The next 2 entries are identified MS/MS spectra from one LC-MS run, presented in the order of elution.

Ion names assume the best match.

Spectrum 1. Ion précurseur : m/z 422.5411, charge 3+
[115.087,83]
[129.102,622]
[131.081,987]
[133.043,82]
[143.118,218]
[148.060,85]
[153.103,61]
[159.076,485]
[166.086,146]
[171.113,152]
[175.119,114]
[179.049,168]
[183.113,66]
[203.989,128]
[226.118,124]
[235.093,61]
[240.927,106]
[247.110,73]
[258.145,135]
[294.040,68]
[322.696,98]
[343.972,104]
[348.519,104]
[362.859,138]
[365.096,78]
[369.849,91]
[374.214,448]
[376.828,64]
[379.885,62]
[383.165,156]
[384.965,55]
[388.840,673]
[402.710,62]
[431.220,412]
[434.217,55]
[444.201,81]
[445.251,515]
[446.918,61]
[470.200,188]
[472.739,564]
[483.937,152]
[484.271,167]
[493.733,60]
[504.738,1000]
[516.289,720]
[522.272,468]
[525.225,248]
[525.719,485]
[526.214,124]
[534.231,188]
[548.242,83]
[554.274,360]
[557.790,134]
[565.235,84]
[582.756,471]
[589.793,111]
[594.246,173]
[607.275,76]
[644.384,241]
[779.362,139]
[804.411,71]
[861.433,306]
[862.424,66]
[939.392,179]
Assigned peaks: 175.119 [y1], 374.214 [y4], 445.251 [y5], 516.289 [y6], 644.384 [y7], 322.696 [y7++], 804.411 [y8], 402.710 [y8++], 861.433 [y9], 431.220 [y9++], 504.738 [y10++], 554.274 [y11++], 369.849 [y11+++], 589.793 [y12++], 159.076 [b2], 258.145 [b3], 472.739 [y10-CH4SO++], 522.272 [y11-CH4SO++], 557.790 [y12-CH4SO++], 131.081 [a2], 143.118 [AV-CO internal], 171.113 [AV internal], 247.110 [VM[Oxidation] internal], 365.096 [M[Oxidation]GC[Carbamidomethyl] internal], 133.043 [immonium C(cam)]
Candidates, best first:
  SAVM[Oxidation]GC[Carbamidomethyl]KAAGAAR - 0.99
Monoisotopic mass: 1264.6016 Da; Mass error: -0.1 ppm; Intensity explained: 56%; Bonds covered: 10 of 12; Residues the ladder does not order: G10-A12

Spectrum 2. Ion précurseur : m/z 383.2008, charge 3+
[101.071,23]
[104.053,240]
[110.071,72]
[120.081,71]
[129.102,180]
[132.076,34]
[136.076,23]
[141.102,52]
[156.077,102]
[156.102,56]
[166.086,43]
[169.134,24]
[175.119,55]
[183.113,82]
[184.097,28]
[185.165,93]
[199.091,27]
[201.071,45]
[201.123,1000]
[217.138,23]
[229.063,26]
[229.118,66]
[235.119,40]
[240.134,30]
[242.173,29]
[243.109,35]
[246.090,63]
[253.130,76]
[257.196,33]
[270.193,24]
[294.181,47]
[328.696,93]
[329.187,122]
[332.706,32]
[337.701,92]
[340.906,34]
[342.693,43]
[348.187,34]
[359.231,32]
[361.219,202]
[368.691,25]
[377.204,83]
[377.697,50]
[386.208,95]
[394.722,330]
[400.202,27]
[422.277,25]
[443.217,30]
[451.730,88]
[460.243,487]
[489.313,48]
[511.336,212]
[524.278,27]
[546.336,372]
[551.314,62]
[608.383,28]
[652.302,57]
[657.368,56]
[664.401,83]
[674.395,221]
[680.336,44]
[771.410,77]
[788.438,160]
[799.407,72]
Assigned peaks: 175.119 [y1], 361.219 [y3], 489.313 [y4], 546.336 [y5], 674.395 [y6], 337.701 [y6++], 788.438 [y7], 394.722 [y7++], 460.243 [y8++], 229.118 [b2], 657.368 [y6-NH3], 328.696 [y6-H2O++], 329.187 [y6-NH3++], 771.410 [y7-NH3], 386.208 [y7-NH3++], 451.730 [y8-NH3++], 201.123 [a2], 243.109 [NQ internal], 246.090 [MN internal], 101.071 [immonium Q], 104.053 [immonium M]
Candidates, best first:
  DLMNQGKSVR - 0.99
Monoisotopic mass: 1146.5815 Da; Mass error: -0.8 ppm; Intensity explained: 63%; Bonds covered: 7 of 9; Residues the ladder does not order: D1-L2, S8-V9

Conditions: The biological source of the sample is Homo sapiens. How were the ions fragmented? By HCD.